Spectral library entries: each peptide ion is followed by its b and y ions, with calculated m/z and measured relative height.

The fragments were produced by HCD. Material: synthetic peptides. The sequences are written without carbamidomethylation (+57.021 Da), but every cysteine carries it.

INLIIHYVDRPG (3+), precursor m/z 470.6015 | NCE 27
173.092	5	y2
228.134	46	b2
329.193	7	y3
341.218	32	b3
352.726	2	b6^2
422.209	48	y7^2
444.220	8	y4
454.302	8	b4
478.751	47	y8^2
535.293	32	y9^2
543.289	17	y5
591.835	77	y10^2
648.857	100	y11^2
706.352	40	y6
843.411	31	y7
956.495	19	y8
1069.579	4	y9

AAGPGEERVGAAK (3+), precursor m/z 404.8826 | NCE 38
143.081	91	b2
147.113	98	y1
200.103	9	b3
218.150	38	y2
346.208	15	y4
365.714	19	y7^2
434.220	13	b9^2
458.746	41	y9^2
507.272	55	y10^2
535.783	33	y11^2
601.378	12	y6
730.421	38	y7
859.463	27	y8
867.432	9	b9
916.485	100	y9
924.453	22	b10

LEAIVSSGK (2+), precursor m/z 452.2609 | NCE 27
147.113	9	y1
204.134	3	y2
243.134	51	b2
291.166	5	y3
314.171	17	b3
378.198	16	y4
477.267	27	y5
590.351	16	y6
661.388	100	y7
700.388	3	b7
790.430	28	y8

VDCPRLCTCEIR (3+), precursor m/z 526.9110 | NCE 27
175.119	3	y1
215.103	20	b2
288.203	11	y2
289.142	1	y4^2
314.647	1	b5^2
339.666	1	y5^2
371.189	1	b6^2
375.133	8	b3
417.246	2	y3
419.681	1	y6^2
451.205	1	b7^2
476.223	1	y7^2
554.273	2	y8^2
577.276	4	y4
602.800	74	y9^2
646.265	1	b10^2
678.324	4	y5
682.815	91	y10^2
740.329	100	y11^2
838.355	1	y6
901.402	1	b7
951.439	1	y7
1002.450	1	b8

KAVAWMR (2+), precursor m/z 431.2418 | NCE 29
175.119	15	y1
200.139	6	b2
299.208	4	b3
306.159	3	y2
370.245	1	b4
492.239	11	y3
563.276	42	y4
662.344	73	y5
733.381	100	y6

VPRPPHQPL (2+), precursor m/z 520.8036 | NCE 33
132.102	6	y1
229.155	100	y2
342.701	15	b6^2
353.230	11	b3
406.730	46	b7^2
455.256	3	b8^2
471.269	9	y8^2
684.394	56	b6
688.378	10	y6
812.453	78	b7
844.479	4	y7
941.532	7	y8